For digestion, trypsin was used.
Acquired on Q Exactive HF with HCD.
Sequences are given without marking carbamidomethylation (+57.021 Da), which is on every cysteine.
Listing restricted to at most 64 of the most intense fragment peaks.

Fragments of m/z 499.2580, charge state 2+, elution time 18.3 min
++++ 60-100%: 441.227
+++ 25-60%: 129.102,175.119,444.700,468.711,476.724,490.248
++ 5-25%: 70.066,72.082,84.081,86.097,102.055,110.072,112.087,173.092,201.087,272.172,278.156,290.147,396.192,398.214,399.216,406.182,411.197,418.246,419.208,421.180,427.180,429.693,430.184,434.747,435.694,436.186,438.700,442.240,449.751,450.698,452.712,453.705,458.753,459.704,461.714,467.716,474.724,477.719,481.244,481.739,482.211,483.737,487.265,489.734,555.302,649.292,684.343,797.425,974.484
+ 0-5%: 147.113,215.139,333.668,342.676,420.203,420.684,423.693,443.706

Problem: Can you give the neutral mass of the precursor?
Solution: In daltons, 996.501, from (m/z − 1.00728) × 2.

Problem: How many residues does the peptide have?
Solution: It has 8 residues.

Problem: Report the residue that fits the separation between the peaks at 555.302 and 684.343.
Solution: Measured gap 129.041 versus residue mass 129.043: a match to glutamate (E).

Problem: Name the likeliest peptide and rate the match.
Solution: EALEHKDR
Certainty: 0.99

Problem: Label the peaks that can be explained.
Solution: y1+ 175.119, y2+ 290.147, y3+ 418.246, y4+ 555.302, y4++ 278.156, y5+ 684.343, y5++ 342.676, y6+ 797.425, y6++ 399.216, b2+ 201.087, y5-H2O++ 333.668, a1+ 102.055, a2+ 173.092, p-H2O++ 490.248, Imm-K-NH3 84.081, Imm-L/I 86.097, Imm-H 110.072, Imm-R-NH3 112.087